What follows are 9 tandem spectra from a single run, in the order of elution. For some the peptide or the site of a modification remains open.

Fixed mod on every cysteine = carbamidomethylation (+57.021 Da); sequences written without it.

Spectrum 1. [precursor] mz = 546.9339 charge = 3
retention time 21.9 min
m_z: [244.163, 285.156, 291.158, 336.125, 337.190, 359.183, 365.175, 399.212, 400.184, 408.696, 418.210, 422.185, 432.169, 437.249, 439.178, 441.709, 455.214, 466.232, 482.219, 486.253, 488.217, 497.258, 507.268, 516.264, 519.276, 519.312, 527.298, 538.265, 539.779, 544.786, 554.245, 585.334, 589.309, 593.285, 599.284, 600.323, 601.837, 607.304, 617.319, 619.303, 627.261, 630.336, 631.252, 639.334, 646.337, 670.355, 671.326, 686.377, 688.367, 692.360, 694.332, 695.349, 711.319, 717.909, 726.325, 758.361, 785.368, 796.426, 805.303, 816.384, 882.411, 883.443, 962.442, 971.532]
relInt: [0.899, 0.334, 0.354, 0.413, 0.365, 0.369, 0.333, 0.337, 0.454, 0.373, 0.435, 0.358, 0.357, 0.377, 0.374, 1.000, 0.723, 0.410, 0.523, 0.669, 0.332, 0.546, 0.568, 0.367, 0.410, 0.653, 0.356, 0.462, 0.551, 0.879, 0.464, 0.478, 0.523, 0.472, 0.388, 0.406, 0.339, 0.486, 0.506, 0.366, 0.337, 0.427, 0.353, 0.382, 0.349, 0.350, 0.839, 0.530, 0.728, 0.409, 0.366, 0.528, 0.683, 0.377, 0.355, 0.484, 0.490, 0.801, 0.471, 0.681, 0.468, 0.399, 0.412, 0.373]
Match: none found

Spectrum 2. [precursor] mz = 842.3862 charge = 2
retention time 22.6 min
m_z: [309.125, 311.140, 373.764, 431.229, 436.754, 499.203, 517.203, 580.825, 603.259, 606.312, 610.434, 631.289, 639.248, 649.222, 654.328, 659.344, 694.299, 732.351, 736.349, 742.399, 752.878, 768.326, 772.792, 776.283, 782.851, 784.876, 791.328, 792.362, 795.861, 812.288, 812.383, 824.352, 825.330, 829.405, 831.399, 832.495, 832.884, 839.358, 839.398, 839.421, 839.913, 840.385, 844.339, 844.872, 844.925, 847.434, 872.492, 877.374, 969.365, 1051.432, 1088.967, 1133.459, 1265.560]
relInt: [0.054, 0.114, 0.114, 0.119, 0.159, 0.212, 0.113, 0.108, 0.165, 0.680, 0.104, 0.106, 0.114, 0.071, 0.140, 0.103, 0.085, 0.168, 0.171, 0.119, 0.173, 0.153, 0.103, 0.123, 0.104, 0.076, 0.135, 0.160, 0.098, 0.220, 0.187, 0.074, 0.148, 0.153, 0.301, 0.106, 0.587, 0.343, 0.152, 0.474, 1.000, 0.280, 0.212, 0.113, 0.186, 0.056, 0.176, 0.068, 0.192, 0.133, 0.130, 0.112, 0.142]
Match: none found

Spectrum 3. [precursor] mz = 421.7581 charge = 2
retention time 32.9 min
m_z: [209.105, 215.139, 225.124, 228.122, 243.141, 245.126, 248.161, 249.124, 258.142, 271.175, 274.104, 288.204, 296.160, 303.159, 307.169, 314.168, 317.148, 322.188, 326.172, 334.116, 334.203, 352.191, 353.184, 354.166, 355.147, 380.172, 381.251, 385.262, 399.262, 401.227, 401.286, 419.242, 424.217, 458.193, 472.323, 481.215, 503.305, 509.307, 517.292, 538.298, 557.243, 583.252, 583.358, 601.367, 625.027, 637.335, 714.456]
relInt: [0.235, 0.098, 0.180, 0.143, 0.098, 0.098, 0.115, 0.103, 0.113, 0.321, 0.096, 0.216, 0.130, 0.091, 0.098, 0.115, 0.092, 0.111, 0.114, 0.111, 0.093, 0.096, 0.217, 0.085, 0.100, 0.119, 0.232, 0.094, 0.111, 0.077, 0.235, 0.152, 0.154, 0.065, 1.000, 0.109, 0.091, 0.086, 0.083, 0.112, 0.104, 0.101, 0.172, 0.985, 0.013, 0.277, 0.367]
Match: QLEALIR
Estimated probability: 0.95
Formula: C37H67N11O11; Error: -0.6 ppm
Fragment ions: 288.20: y2, 401.29: y3, 472.32: y4, 601.37: y5, 714.46: y6, 271.18: y2-NH3, 583.36: y5-H2O, 225.12: b2-NH3, 353.18: b3-H2O, 354.17: b3-NH3, 424.22: b4-H2O

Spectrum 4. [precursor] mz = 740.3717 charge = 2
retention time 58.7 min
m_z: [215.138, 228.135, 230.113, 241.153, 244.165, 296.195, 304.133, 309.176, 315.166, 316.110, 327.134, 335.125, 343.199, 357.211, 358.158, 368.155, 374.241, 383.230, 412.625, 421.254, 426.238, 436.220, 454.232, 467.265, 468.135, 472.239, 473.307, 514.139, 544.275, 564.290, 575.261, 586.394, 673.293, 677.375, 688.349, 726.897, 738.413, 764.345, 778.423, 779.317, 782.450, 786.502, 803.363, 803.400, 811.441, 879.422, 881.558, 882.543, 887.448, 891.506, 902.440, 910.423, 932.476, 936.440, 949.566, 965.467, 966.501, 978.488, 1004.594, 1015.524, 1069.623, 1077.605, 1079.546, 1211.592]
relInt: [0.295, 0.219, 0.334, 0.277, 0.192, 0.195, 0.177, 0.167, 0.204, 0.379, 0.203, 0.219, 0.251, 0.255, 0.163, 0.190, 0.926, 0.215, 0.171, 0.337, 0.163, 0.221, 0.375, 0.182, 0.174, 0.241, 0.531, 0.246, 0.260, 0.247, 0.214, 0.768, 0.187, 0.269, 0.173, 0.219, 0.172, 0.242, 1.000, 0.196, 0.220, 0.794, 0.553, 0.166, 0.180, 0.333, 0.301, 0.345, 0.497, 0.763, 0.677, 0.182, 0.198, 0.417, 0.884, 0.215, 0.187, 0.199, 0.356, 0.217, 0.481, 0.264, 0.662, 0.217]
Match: DGNDEYSLLVNLK
Estimated probability: 0.90
Formula: C64H102N16O24; Error: +2.4 ppm
Fragment ions: 374.24: y3, 473.31: y4, 586.39: y5, 786.50: y7, 949.57: y8, 357.21: y3-NH3, 514.14: b5-NH3

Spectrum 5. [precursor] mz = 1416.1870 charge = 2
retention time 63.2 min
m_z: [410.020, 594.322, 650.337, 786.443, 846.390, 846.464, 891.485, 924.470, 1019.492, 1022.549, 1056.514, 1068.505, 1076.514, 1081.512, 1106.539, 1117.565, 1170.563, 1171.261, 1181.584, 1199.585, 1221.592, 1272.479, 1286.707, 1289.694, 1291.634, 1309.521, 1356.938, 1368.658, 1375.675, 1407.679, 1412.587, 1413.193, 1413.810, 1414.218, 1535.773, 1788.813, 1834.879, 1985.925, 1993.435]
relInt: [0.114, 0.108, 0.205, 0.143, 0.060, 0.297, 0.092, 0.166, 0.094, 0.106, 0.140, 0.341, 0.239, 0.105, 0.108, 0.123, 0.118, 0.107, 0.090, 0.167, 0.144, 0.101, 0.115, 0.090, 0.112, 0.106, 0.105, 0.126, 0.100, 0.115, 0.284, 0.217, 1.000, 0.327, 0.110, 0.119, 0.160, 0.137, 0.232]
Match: ILVTDELPDGQM[Oxidation]VDQWEPVSTDSLK
Estimated probability: 0.60
Lower-ranked matches: something else (confidence 0.40)
Fragment ions: 650.34: y6, 846.46: y8, 1181.58: b11, 1985.93: b17, 1407.68: parent-NH3++

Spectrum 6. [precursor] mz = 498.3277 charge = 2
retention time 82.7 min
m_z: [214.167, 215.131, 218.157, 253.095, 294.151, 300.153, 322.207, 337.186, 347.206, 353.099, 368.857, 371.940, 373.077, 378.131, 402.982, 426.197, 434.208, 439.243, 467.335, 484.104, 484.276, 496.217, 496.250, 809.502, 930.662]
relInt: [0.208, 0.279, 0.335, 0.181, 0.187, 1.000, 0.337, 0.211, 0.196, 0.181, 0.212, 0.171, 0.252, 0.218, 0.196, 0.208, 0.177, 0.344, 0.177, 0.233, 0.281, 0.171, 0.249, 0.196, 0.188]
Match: KPKIPRTR
Estimated probability: 0.50
Lower-ranked matches: something else (confidence 0.50)
Fragment ions: 467.34: b4

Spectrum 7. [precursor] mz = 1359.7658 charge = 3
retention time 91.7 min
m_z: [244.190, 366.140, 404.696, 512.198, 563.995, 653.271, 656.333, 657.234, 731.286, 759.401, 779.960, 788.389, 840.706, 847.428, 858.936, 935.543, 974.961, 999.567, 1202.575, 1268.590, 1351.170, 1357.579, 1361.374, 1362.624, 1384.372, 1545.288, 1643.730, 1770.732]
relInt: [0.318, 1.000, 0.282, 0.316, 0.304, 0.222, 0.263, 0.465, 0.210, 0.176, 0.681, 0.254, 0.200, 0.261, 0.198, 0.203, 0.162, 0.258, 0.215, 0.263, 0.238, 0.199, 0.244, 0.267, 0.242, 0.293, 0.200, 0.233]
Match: no reliable match

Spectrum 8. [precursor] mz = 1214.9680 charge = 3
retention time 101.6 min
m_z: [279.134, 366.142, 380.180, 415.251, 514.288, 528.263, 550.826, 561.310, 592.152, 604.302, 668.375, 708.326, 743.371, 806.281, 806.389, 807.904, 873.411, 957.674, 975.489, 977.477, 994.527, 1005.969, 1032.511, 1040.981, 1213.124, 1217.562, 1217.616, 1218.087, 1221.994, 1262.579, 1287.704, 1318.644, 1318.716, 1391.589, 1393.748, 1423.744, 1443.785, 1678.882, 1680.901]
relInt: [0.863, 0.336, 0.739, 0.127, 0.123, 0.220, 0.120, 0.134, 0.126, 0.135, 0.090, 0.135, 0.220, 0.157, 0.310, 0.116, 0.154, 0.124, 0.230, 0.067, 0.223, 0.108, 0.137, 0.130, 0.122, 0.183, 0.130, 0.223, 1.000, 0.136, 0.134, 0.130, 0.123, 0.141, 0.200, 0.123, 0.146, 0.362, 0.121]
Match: unassigned

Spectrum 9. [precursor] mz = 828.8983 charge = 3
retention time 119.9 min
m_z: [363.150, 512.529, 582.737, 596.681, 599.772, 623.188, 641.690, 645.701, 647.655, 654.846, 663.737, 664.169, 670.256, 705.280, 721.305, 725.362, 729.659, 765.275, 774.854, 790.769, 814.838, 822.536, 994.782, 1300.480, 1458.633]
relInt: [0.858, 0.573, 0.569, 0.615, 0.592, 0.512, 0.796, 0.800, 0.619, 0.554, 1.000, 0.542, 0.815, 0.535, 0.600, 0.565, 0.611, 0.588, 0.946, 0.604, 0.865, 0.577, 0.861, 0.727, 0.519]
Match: unidentified

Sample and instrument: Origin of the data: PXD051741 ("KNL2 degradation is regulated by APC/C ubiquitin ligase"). Organism of origin: Arabidopsis thaliana. The sample: extract: IgG bead affinity purification, in-gel tryptic digest. Digestion: trypsin. MS used: maXis.